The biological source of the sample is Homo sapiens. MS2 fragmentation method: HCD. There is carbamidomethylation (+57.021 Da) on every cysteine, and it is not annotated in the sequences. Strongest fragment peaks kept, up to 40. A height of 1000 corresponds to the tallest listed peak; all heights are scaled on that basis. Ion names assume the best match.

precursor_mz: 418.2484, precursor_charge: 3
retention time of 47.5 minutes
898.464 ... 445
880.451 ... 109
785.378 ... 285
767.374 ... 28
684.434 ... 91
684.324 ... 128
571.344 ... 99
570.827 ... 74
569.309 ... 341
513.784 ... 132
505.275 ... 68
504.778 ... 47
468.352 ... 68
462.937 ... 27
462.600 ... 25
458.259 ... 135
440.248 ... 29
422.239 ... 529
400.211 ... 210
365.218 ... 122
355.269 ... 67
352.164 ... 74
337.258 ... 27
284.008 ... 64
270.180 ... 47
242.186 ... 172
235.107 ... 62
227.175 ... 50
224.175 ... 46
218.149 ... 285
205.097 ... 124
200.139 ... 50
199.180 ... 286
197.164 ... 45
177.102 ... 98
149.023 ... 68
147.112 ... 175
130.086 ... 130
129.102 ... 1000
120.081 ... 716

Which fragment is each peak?
ion	m/z
y1 +K	147.112
y2 +A	218.149
y3 +F	365.218
y4 +G	422.239
y5 +F	569.309
y7 +TD	785.378
y8 +L	898.464
y9++ +K	513.784
b2 +IL	227.175
b3 +K	355.269
b4 +L	468.352
b6 +TD	684.434
y1-H2O	129.102
y1-NH3	130.086
y2-H2O	200.139
y7-H2O	767.374
y8-H2O	880.451
y9-H2O++	504.778
y9-NH3++	505.275
b3-H2O	337.258
a2	199.180
internal FG-CO	177.102
internal FG	205.097
internal LK	242.186
internal FGF	352.164
internal KLTD	458.259
immonium F	120.081

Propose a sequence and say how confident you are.
1) ILKLTDFGFAK (confident)

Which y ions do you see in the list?
y1, y2, y3, y4, y5, y7, y8 and y9.

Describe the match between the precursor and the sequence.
+0.5 ppm, based on a calculated m/z of 418.2482.

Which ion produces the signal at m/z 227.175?
What appears at m/z 227.175 is b2, namely the first 2 residues (IL), charge 1+.

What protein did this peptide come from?
MAP kinase-activated protein kinase 2 (MAPKAPK2, P49137), residues 202 to 212.